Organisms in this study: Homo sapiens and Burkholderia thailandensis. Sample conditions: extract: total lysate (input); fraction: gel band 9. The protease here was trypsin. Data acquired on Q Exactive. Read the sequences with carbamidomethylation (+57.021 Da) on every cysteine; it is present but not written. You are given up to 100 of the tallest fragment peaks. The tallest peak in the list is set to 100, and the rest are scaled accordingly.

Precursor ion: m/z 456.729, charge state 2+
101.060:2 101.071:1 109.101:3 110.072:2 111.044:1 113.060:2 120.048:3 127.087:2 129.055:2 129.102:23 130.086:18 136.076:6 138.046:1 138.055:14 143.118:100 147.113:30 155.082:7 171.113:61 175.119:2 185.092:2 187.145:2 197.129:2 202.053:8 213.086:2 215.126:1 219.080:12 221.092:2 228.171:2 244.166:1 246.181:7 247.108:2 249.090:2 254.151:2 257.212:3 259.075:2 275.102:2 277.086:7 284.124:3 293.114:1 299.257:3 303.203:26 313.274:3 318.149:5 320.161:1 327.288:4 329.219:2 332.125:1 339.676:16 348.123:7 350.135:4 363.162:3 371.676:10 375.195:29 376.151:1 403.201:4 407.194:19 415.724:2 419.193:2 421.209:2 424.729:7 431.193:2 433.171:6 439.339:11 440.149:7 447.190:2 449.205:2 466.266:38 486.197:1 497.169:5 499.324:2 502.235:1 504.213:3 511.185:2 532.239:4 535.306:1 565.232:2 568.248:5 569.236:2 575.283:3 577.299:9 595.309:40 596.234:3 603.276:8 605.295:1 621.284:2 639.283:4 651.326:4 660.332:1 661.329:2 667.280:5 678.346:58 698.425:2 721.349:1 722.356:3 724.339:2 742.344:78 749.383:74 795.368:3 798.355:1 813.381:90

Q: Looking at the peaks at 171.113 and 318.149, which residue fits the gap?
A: A difference of 147.036 is observed; it matches methionine (M) with oxidation, residue mass 147.035.

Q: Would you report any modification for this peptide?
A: Yes. Modification entry: oxidation on M3.

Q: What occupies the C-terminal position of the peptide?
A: That is lysine (K).

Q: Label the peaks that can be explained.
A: 147.113 y1, 246.181 y2, 303.203 y3, 466.266 y4, 595.309 y5, 742.344 y6, 371.676 y6++, 813.381 y7, 407.194 y7++, 171.113 b2, 318.149 b3, 447.190 b4, 667.280 b6, 129.102 y1-H2O, 130.086 y1-NH3, 228.171 y2-H2O, 577.299 y5-H2O, 678.346 y6-CH4SO, 724.339 y6-H2O, 339.676 y6-CH4SO++, 363.162 y6-NH3++, 749.383 y7-CH4SO, 795.368 y7-H2O, 375.195 y7-CH4SO++, 254.151 b3-CH4SO, 603.276 b6-CH4SO, 143.118 a2, 419.193 a4, 639.283 a6, 424.729 prec-CH4SO++, 219.080 internal AM(ox), 221.092 internal YG, 249.090 internal M(ox)E-CO, 259.075 internal M(ox)E-H2O, 275.102 internal EY-H2O, 277.086 internal M(ox)E, 293.114 internal EY, 320.161 internal YGV, 332.125 internal EYG-H2O, 348.123 internal AM(ox)E, 350.135 internal EYG, 440.149 internal M(ox)EY, 449.205 internal EYGV, 497.169 internal M(ox)EYG, 511.185 internal AM(ox)EY, 136.076 immonium Y

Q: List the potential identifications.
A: VAM(ox)EYGVK (0.99)